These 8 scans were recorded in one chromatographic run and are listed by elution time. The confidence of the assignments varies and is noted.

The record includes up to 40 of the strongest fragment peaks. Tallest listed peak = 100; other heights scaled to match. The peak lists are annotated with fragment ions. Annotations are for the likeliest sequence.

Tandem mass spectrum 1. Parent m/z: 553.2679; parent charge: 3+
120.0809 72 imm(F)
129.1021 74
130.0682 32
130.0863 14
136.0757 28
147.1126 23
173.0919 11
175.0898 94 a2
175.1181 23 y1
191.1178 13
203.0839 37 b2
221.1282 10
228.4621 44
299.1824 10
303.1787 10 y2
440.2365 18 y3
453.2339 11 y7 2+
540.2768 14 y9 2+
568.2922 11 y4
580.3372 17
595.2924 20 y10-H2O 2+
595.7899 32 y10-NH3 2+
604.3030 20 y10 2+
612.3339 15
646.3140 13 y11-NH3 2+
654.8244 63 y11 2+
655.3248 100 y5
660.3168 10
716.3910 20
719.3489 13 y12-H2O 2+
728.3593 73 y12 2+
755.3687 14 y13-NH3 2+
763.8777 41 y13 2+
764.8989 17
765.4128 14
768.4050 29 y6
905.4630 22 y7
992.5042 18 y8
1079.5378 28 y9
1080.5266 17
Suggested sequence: MAFTQSSHLSQHQR [0.99]
Modifications: none
Monoisotopic mass: 1656.7791 Da
Precursor error: +1.7 ppm
Backbone bonds with an ion: 13 of 13
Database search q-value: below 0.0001
Precursor neutral mass: 1656.782 Da

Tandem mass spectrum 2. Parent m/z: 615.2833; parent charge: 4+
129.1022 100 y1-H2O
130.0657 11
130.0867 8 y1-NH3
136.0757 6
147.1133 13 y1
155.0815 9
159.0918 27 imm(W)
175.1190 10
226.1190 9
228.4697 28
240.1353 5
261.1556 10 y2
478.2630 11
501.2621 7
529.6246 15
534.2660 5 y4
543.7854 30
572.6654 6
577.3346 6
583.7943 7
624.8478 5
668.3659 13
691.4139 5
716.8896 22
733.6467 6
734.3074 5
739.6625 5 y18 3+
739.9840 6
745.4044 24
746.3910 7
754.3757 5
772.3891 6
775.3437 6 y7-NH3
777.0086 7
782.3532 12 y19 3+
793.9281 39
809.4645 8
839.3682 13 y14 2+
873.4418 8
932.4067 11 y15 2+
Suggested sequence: LKESHWEENRNENSGNSWNK [0.90]
Modifications: none
Monoisotopic mass: 2457.1058 Da
Precursor error: -0.7 ppm
Backbone bonds with an ion: 7 of 19
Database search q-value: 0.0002
Precursor neutral mass: 2457.104 Da

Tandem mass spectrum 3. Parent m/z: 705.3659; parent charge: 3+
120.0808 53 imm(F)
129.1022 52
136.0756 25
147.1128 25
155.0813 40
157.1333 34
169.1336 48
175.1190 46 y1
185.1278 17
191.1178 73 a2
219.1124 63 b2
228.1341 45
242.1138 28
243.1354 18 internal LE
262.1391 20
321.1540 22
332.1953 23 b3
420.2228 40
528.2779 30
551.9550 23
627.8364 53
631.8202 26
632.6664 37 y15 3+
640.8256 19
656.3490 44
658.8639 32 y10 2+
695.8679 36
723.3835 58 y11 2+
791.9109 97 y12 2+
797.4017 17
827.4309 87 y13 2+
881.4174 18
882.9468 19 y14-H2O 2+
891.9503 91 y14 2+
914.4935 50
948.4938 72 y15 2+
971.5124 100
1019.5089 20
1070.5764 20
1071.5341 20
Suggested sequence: AFLEAHELEQHRVIHER [0.90]
Modifications: none
Monoisotopic mass: 2113.0817 Da
Precursor error: -2.8 ppm
Backbone bonds with an ion: 7 of 16
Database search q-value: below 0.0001
Precursor neutral mass: 2113.076 Da

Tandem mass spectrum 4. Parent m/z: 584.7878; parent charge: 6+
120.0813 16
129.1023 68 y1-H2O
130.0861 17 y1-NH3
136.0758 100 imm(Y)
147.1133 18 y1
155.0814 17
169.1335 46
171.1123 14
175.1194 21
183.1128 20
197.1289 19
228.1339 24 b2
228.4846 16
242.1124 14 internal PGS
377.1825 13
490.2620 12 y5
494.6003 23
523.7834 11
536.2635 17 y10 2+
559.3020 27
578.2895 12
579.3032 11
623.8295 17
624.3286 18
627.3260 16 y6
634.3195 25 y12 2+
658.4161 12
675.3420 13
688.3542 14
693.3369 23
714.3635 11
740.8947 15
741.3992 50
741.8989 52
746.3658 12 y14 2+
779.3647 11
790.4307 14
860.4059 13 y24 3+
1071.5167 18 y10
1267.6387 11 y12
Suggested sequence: LNPVPGSYPTQSCHPHLSPSHPVSQTQHASGQK [0.90]
Modifications: none
Monoisotopic mass: 3502.6800 Da
Precursor error: +0.9 ppm
Backbone bonds with an ion: 8 of 32
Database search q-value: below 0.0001
Precursor neutral mass: 3502.683 Da

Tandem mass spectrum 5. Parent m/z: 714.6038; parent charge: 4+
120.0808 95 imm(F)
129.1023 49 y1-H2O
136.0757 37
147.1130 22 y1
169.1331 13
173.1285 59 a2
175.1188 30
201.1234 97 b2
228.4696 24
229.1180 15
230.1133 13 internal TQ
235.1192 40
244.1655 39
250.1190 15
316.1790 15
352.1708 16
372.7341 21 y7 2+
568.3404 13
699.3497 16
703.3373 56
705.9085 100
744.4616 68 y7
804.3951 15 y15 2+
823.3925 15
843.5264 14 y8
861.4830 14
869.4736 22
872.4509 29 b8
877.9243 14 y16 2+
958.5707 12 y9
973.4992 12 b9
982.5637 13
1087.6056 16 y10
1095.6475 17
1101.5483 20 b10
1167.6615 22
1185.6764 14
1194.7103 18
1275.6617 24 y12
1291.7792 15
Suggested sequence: SLSRPTTETQFSNMGMEDVPLATSKK [0.90]
Modifications: none
Monoisotopic mass: 2854.3841 Da
Precursor error: +0.7 ppm
Backbone bonds with an ion: 11 of 25
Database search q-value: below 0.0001
Precursor neutral mass: 2854.386 Da

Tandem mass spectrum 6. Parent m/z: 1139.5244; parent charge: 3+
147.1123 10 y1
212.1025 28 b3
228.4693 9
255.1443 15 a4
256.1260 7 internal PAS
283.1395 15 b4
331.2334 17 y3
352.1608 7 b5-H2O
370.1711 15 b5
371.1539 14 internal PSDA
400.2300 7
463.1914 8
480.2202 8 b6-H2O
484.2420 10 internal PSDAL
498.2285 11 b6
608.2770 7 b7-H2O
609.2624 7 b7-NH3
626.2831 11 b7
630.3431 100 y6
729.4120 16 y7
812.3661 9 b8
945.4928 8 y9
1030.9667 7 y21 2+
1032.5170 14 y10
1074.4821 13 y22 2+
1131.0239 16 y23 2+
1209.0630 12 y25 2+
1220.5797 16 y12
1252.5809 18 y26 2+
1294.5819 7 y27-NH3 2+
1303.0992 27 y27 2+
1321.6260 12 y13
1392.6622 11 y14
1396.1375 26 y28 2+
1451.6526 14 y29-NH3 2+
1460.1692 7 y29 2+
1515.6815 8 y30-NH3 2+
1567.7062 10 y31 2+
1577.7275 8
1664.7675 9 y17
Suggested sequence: GGPASQQWTSGVLSSGDHSGQATGMSSEVPSDALK [0.99]
Modifications: none
Monoisotopic mass: 3415.5586 Da
Precursor error: -2.1 ppm
Backbone bonds with an ion: 21 of 34
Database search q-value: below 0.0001
Precursor neutral mass: 3415.551 Da

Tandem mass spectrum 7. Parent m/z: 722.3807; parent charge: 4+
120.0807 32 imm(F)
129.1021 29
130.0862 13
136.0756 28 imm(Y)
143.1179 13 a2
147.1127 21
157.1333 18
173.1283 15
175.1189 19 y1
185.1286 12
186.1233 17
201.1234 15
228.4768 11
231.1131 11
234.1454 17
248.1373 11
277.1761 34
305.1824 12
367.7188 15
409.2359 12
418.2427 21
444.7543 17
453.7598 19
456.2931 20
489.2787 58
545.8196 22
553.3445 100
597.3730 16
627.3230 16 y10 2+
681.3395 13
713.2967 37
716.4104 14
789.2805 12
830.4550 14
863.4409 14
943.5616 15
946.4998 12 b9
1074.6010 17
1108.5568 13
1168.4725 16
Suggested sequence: GLDIPHVDVVVNFDIPTHSKDYIHR [0.60]
Precursor neutral mass: 2885.494 Da

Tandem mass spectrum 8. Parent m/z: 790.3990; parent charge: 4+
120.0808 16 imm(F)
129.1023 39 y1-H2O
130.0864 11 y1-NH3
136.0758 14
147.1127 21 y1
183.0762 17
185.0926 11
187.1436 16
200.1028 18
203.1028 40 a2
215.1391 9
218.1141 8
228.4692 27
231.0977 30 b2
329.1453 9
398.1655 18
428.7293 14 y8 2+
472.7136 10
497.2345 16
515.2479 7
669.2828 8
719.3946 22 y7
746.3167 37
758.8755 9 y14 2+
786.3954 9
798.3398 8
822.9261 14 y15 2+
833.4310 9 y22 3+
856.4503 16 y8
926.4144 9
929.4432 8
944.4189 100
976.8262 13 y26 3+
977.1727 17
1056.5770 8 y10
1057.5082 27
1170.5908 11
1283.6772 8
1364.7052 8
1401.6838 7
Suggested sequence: TESDDLHTFLLEIKETTESLHGDISSLK [0.90]
Modifications: none
Monoisotopic mass: 3157.5667 Da
Precursor error: +0.1 ppm
Backbone bonds with an ion: 8 of 27
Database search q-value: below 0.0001
Precursor neutral mass: 3157.567 Da

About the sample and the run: Organism(s): Homo sapiens. Sample details: strain: HEK-293T; material: nuclear extract; extract: mNeonGreen-Trap immunoprecipitation. Cleaved with trypsin. Acquisition: HCD on Orbitrap Exploris 480.